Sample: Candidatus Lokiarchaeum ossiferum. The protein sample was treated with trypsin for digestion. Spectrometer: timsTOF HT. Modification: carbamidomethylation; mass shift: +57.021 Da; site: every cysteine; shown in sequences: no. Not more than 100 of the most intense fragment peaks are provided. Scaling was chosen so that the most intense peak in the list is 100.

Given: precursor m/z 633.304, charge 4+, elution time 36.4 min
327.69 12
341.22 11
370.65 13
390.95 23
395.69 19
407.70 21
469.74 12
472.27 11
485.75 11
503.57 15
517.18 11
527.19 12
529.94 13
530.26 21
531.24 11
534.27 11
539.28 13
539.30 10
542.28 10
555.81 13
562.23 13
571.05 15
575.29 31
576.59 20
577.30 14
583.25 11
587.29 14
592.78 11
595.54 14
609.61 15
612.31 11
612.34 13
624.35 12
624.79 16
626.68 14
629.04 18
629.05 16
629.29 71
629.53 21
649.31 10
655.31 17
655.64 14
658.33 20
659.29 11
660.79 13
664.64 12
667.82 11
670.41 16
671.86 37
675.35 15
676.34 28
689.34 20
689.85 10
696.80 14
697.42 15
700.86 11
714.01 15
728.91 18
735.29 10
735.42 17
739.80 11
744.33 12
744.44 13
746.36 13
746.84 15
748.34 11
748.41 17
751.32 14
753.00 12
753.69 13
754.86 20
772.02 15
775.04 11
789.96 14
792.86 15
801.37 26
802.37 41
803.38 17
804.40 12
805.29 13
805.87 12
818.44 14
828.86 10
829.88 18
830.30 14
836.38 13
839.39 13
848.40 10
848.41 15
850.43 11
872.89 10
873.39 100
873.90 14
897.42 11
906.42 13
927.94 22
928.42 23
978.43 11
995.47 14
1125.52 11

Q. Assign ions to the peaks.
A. y4 539.28, y6^2 +NH 395.69, y11^2 689.34, y12^2 +M 754.86, y12^3 503.57, y13^2 +V 804.40, y16^2 +TCS 978.43, b5 575.29, b6 +T 676.34, b14^2 802.37, b17^3 +HNH 664.64, y14-NH3^2 839.39, b6-H2O 658.33, parent-NH3^4 629.04

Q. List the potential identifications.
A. RGDVFTCSVMHEALHNHYTQK
P(correct): 0.98

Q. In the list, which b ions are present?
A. b5, b6, b14 and b17.

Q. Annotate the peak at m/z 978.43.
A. m/z 978.43 is identified as y16^2, representing the last 16 residues (TCSVMHEALHNHYTQK), charge 2+.